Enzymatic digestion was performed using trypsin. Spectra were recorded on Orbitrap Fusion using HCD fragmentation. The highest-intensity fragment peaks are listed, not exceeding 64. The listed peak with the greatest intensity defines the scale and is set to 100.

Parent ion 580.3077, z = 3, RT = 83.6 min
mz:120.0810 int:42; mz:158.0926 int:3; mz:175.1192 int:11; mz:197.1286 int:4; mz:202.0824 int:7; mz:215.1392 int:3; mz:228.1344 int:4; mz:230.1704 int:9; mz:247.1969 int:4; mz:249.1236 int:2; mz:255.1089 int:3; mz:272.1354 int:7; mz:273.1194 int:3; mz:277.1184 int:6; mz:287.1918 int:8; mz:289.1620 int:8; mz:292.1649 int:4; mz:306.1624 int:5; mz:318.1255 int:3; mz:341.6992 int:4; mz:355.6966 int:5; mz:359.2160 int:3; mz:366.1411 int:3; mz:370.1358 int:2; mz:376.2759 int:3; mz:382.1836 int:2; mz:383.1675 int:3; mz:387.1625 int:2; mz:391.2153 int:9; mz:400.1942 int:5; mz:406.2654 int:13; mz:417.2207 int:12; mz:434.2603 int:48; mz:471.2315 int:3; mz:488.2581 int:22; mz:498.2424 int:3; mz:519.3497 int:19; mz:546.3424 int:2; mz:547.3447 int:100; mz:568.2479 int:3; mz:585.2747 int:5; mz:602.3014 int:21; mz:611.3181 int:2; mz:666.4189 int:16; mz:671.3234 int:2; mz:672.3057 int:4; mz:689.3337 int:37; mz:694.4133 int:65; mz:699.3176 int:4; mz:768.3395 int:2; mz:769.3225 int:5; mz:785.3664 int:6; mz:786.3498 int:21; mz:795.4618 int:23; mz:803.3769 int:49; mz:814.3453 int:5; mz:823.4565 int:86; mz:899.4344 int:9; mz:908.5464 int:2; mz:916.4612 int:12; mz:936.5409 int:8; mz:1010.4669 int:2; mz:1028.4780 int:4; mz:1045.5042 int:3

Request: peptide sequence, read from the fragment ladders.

With a charge of 3+, the precursor at m/z 580.3077 amounts to 1737.901 Da as a neutral molecule.

y series | from C-terminus | start H2O + H+ (19.018):
y1 175.1192: +156.1014 = R
y2 289.1620: +114.0428 = N
y3 417.2207: +128.0587 = Q
y4 488.2581: +71.0374 = A
y5 602.3014: +114.0433 = N
y6 689.3337: +87.0323 = S
y7 803.3769: +114.0432 = N
y8 916.4612: +113.0843 = L/I
y9 1045.5042: +129.0430 = E
From: last y ion; to: whole peptide (MH+); difference: 693.40 = a gap, left open

From a start of one proton (1.007), the b ions read from the N-terminal end:
b1 287.1918: +286.1845 = G with the terminal +229.16
b2 434.2603: +147.0685 = F
b3 547.3447: +113.0844 = L/I
b4 694.4133: +147.0686 = F
b5 823.4565: +129.0432 = E
b6 936.5409: +113.0844 = L/I

The peptide assignment is (tmt)-GFLFELNSNAQNR, for which the calculated mass is 1737.900 Da. Note that the steps do not separate L from I.

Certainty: 99%
Fragment matches: b3 = 547.34, b5 = 823.46, b4 = 694.41, y7 = 803.38, b2 = 434.26, imm. F = 120.08, y6 = 689.33, a5 = 795.46, y4 = 488.26, y5 = 602.30, y7-NH3 = 786.35, a3 = 519.35, a4 = 666.42, a2 = 406.27, y8 = 916.46, y3 = 417.22, y1 = 175.12, y8-NH3 = 899.43, cleaved tag = 230.17, y2 = 289.16, b6 = 936.54, b1 = 287.19, y2-NH3 = 272.14, NS internal = 202.08, y7-H2O = 785.37, FE internal = 277.12, y5-NH3 = 585.27, y3-NH3 = 400.19, y6-NH3 = 672.31, y9-NH3 = 1028.48, LN internal = 228.13, y4-NH3 = 471.23, y9 = 1045.50, y1-NH3 = 158.09, SNA-H2O internal = 255.11, SNA internal = 273.12, y6-H2O = 671.32, NSNA internal = 387.16, a6 = 908.55, FE-CO internal = 249.12